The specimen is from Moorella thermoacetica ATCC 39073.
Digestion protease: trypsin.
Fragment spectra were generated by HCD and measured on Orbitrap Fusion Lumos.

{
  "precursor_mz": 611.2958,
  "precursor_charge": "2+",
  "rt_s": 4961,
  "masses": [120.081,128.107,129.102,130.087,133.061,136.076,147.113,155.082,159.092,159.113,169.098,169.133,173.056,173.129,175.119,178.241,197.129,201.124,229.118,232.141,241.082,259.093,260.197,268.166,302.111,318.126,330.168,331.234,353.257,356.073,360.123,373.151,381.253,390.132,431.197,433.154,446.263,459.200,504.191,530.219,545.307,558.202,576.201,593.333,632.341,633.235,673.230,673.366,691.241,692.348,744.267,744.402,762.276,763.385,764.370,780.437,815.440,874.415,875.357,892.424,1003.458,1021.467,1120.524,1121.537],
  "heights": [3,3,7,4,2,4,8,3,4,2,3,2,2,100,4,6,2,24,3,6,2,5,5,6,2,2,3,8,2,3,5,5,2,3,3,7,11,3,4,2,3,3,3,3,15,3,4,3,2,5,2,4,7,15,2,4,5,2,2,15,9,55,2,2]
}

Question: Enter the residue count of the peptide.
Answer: 10 residues in total.

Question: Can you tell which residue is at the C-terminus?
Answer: K, lysine.

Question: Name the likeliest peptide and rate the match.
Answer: TVEEMWDAIK
Confidence in the match: very high, 99%
Close rivals: -

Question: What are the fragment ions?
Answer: 173.13 (a2), 1021.47 (y8), 201.12 (b2), 632.34 (y5), 892.42 (y7), 763.39 (y6), 446.26 (y4), 1003.46 (y8-18), 331.23 (y3), 147.11 (y1), 433.15 (MWD internal), 129.10 (y1-18), 373.15 (WDA internal), 259.09 (EE internal), 260.20 (y2), 159.09 (imm. W), 504.19 (MWDA internal), 130.09 (y1-17), 390.13 (EEM internal), 330.17 (b3), 229.12 (VE internal), 874.42 (y7-18), 241.08 (EE-18 internal), 318.13 (MW internal)

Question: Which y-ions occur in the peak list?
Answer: y1, y2, y3, y4, y5, y6, y7 and y8.

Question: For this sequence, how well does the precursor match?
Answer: The theoretical m/z is 611.2946, which gives an error of +1.9 ppm.

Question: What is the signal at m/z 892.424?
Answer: For m/z 892.424, the assignment is y7: the last 7 residues (EMWDAIK), charge 1+.

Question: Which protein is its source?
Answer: 5-deoxyribose 1-phosphate isomerase (drdI, Q2RKL8), residues 34 to 43; it is shared, with other genes numbering 1.